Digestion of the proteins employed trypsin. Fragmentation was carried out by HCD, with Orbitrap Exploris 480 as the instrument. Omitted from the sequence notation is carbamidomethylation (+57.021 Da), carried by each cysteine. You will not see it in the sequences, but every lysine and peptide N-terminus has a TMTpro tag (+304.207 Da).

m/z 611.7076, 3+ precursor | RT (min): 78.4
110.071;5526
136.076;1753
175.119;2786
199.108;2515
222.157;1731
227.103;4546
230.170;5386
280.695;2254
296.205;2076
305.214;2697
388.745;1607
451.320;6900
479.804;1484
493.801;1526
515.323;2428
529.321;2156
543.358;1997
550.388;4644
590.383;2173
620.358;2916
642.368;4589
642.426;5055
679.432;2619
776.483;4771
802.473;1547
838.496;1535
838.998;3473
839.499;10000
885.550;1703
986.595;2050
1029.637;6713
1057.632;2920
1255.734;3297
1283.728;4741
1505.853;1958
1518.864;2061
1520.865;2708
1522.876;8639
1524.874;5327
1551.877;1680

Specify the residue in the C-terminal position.
Lysine (K)

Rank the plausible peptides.
VRVPETAPEVK - very strong

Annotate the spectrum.
y1 at 451.320 | y2 at 550.388 | y3 at 679.432 | y4 at 776.483 | y4²⁺ at 388.745 | b2²⁺ at 280.695 | b5 at 885.550 | b6 at 986.595 | b6²⁺ at 493.801 | b7 at 1057.632 | b7²⁺ at 529.321 | b9 at 1283.728 | b9²⁺ at 642.368 | b2-NH3 at 543.358 | b3-NH3 at 642.426 | a7 at 1029.637 | a9 at 1255.734 | intact tag at 305.214

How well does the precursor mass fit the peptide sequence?
The theoretical m/z is 611.7078, which gives an error of -0.4 ppm.

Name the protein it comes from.
E3 ubiquitin-protein ligase UBR3 (UBR3, Q6ZT12), residues 1002 to 1012.

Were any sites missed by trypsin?
The sequence shows 1: after R2.

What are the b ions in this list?
b2, b5, b6, b7 and b9.